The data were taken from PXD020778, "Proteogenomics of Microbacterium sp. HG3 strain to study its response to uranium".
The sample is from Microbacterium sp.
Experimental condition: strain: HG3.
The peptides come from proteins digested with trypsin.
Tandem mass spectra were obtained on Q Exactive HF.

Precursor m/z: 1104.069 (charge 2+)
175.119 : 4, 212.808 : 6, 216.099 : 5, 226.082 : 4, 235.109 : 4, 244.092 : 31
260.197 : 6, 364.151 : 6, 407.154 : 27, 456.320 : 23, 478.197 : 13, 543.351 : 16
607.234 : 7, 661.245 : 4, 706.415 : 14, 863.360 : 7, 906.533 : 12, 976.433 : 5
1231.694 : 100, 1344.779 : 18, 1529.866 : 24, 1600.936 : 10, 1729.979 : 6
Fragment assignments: 216.099 a2; 226.082 b2-H2O; 235.109 internal YA; 244.092 b2; 260.197 y2; 364.151 internal EYA; 407.154 b3; 456.320 y4; 478.197 b4; 543.351 y5; 607.234 b5; 661.245 b6-NH3; 706.415 y6; 863.360 b8; 906.533 y8; 976.433 b9; 1231.694 y11; 1344.779 y12; 1529.866 y14
Top hit: NEYAEAGQIPIDSIYSPVLK
Confidence: 99%
Modifications: none | Calculated mass: 2206.1158 Da | Matched intensity: 93% | Bond coverage: 12 of 19